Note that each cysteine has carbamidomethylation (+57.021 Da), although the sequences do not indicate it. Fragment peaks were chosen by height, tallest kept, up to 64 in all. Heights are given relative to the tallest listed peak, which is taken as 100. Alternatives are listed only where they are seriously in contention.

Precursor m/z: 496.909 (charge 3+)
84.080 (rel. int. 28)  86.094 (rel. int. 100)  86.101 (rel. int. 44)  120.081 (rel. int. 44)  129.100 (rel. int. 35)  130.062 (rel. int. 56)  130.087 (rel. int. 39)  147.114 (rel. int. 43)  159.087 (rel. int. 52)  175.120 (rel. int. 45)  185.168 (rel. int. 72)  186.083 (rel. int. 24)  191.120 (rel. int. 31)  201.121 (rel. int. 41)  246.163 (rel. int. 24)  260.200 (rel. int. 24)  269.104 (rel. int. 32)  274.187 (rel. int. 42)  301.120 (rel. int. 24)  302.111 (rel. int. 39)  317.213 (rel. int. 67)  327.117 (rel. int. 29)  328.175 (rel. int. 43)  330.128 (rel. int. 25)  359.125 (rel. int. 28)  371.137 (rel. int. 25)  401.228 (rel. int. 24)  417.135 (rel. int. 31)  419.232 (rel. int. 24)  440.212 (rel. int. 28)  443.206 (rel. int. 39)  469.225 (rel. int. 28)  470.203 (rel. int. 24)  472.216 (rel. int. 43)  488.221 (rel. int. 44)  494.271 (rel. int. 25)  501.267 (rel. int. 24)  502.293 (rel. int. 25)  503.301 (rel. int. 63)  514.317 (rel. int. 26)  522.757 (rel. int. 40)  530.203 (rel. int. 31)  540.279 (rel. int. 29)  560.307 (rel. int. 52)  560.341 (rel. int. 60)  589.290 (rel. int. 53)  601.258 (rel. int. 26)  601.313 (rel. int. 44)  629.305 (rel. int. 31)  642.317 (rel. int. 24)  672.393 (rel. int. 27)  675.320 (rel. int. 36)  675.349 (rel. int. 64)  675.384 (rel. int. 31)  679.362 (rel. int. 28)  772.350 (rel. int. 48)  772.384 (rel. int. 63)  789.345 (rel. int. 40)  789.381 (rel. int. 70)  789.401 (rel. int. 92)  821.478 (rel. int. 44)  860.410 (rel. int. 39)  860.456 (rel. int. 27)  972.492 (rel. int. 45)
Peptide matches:
- IVDDWANDGWGLK (0.99)
Modifications: none; Formula: C68H97N17O21; Calculated monoisotopic mass: 1487.7045 Da; Share of listed intensity explained: 30%; Bonds covered: 8 of 12; Protein: Calnexin (CANX, P27824); Residues: 446-458; Organism: Homo sapiens
Peaks accounted for: y1 147.114, y2 260.200, y3 317.213, y4 503.301, y6 675.349, y7 789.381, y8 860.410, b4 443.206, b5 629.305, y1-NH3 130.087, y7-NH3 772.350, a2 185.168, internal VDD 330.128, K-NH3 immonium 84.080, L/I immonium 86.094

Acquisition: Species: Homo sapiens. Enzymatic digestion was performed using trypsin. Tandem mass spectra were obtained on TripleTOF 5600.